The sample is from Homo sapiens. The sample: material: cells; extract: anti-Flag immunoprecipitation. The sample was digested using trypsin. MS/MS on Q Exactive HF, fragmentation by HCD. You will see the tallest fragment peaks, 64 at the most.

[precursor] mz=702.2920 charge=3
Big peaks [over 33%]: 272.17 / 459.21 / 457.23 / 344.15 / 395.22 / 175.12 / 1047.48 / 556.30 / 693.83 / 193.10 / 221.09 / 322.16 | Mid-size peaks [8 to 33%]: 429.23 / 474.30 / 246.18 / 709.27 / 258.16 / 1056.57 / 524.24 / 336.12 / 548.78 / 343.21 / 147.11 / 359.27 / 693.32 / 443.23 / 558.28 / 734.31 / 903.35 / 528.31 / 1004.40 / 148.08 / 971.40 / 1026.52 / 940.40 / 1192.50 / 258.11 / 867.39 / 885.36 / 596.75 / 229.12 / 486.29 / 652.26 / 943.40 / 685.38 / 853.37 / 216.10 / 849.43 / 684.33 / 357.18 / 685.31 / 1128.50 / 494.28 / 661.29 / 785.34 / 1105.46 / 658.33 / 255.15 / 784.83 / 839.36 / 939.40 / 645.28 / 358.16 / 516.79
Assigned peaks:
- 175.12: y1
- 322.16: y2
- 459.21: y3
- 558.28: y4
- 709.27: y5
- 903.35: y7
- 1004.40: y8
- 1105.46: y9
- 1192.50: y10
- 596.75: y10++
- 734.31: y12++
- 784.83: y13++
- 885.36: y16++
- 971.40: y18++
- 221.09: b2
- 336.12: b3
- 258.16: y2-CH4SO
- 395.22: y3-CH4SO
- 494.28: y4-CH4SO
- 645.28: y5-CH4SO
- 839.36: y7-CH4SO
- 652.26: y11-NH3++
- 853.37: y16-CH4SO++
- 939.40: y18-CH4SO++
- 193.10: a2
- 785.34: y13++ isotope
Candidate: YGDGGSTFQSTTGHC(triox)VHM(ox)R
Certainty: very likely
Runners-up: none
Modified residues: trioxidation on C15 and oxidation on M18
Calculated mass: 2103.8375 Da
Precursor error: +7.9 ppm
Cleavages seen: 14 of 18
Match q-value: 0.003
Organism: Homo sapiens